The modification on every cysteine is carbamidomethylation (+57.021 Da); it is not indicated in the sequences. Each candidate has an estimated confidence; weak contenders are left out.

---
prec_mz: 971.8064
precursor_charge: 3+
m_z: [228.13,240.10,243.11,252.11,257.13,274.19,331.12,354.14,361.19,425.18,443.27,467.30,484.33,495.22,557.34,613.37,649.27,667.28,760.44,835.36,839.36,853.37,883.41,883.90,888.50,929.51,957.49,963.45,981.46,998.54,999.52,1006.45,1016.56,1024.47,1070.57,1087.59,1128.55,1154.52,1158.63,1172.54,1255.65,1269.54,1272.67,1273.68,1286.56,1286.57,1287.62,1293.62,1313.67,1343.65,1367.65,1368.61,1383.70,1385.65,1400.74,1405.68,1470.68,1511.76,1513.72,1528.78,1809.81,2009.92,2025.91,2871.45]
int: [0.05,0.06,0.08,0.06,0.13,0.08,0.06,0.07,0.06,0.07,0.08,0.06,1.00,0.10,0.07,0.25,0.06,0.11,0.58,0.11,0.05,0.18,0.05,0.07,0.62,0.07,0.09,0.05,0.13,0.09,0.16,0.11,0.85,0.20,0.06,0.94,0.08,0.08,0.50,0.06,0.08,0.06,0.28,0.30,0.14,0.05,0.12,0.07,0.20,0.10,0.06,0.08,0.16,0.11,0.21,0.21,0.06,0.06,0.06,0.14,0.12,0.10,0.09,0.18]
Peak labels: 274.19 = y2+, 484.33 = y4+, 613.37 = y5+, 760.44 = y6+, 888.50 = y7+, 1016.56 = y8+, 1087.59 = y9+, 1158.63 = y10+, 1272.67 = y11+, 1400.74 = y12+, 1528.78 = y13+, 667.28 = b6+, 853.37 = b7+, 1024.47 = b8+, 1286.56 = b10+, 2025.91 = b17+, 467.30 = y4-NH3+, 998.54 = y8-H2O+, 999.52 = y8-NH3+, 1070.57 = y9-NH3+, 1255.65 = y11-NH3+, 1383.70 = y12-NH3+, 1511.76 = y13-NH3+, 240.10 = b2-H2O+, 649.27 = b6-H2O+, 835.36 = b7-H2O+, 1006.45 = b8-H2O+, 1154.52 = b9-NH3+, 1269.54 = b10-NH3+, 1368.61 = b11-NH3+, 1809.81 = b15-NH3+, 228.13 = int VQ, 243.11 = int QN, 257.13 = int QQ, 1273.68 = y11+ 13C
Best candidate: EQHGSQWK[+43.0058]FDVQQNAAQQFEPIVR (probable, 90%)
Elemental formula: C128H189N39O40; Mass error: +0.7 ppm; Matched intensity: 76%; Cleavages seen: 15 of 23; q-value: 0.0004; Organism: Enterobacter cloacae; Measured neutral mass: 2912.397 Da

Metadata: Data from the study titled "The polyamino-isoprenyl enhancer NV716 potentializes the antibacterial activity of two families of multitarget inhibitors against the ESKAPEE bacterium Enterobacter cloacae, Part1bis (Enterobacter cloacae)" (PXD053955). Source species: Enterobacter cloacae. Sample details: strain: ATCC 23355; material: cell lysate; extract: streptavidin enrichment of click-labelled proteins. Cleavage enzyme: trypsin. These spectra were measured on Q Exactive Plus. Where isotope peaks gave a fragment's charge, it was converted to its singly charged m/z.